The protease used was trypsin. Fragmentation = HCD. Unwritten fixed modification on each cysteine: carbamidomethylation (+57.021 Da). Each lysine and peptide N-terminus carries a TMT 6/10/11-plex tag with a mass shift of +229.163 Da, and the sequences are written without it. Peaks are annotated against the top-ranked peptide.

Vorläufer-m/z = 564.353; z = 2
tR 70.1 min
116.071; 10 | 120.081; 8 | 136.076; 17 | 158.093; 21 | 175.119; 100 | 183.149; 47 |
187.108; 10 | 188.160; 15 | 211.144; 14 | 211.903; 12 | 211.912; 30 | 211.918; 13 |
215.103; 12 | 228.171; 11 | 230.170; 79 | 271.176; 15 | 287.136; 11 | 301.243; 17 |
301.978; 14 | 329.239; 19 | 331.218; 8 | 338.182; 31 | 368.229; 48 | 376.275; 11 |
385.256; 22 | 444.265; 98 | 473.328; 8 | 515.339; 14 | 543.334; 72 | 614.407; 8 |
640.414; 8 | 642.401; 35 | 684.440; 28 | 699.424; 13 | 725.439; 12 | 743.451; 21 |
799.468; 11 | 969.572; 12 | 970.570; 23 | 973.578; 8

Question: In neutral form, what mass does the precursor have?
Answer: Subtract 1.00728 from the m/z and multiply the result by 2: 1126.691 Da.

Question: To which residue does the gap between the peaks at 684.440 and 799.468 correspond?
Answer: The match is aspartate (D): gap 115.028, residue mass 115.027.

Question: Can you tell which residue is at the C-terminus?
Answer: Arginine [R].

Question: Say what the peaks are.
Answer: {"y1": 175.119, "y3": 385.256, "y6": 684.440, "y7": 799.468, "b1": 329.239, "b2": 444.265, "b3": 543.334, "b4": 642.401, "b5": 743.451, "y1-NH3": 158.093, "y2-NH3": 271.176, "y3-NH3": 368.229, "b5-H2O": 725.439, "a1": 301.243, "a3": 515.339, "a4": 614.407, "internal PI-CO": 183.149, "internal DV-CO": 187.108, "internal PI": 211.144, "internal DV": 215.103, "tag ion": 230.170}

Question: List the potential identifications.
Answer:
* VDVVTPIR (confidence 99%)

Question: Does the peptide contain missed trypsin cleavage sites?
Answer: Missed sites: 0.

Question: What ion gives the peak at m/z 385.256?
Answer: That peak, m/z 385.256, is y3: the last 3 residues (PIR), charge 1+.

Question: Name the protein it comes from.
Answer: Telomere-associated protein RIF1 (Rif1, Q9XZ34), residues 784 to 791.